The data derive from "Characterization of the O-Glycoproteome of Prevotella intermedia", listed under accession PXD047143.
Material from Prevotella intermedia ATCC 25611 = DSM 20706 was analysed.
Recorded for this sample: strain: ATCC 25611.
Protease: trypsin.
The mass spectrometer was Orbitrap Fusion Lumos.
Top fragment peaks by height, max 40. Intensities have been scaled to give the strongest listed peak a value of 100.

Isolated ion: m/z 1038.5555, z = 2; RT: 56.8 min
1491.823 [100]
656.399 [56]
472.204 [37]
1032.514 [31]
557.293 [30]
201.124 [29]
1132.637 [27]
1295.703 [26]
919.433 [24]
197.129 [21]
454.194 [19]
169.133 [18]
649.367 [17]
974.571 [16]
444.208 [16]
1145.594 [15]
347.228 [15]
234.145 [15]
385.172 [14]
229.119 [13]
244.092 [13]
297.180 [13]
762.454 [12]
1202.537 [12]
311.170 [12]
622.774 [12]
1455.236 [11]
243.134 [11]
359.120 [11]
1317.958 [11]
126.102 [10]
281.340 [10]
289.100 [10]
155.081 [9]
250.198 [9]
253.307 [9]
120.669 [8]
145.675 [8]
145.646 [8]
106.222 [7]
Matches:
- DIEGGLPVYGTC[Carbamidomethyl]AGLILLSK	90%
Mods: carbamidomethylation on C12
Calculated mass: 2075.0973 Da
Intensity explained: 44%
Bonds covered: 8 of 19
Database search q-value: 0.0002
Source protein: Pyridoxal 5'-phosphate synthase subunit PdxT (pdxT, A0A0S3UJW0)
Position in protein: 68-87
Protein's organism: Prevotella intermedia
Measured neutral mass: 2075.096 Da
Order taken from the database: D1-I2, E3-G5, P7-V8, G10-T11, C12-L17, S19-K20
Matched peaks: 234.145 = y2 +SK; 347.228 = y3 +L; 974.571 = y9; 1132.637 = y11 +GT; 1295.703 = y12 +Y; 1491.823 = y14 +PV; 229.119 = b2 +DI; 472.204 = b5 +EGG; 454.194 = b5-H2O; 201.124 = a2; 444.208 = a5; 244.092 = EGG internal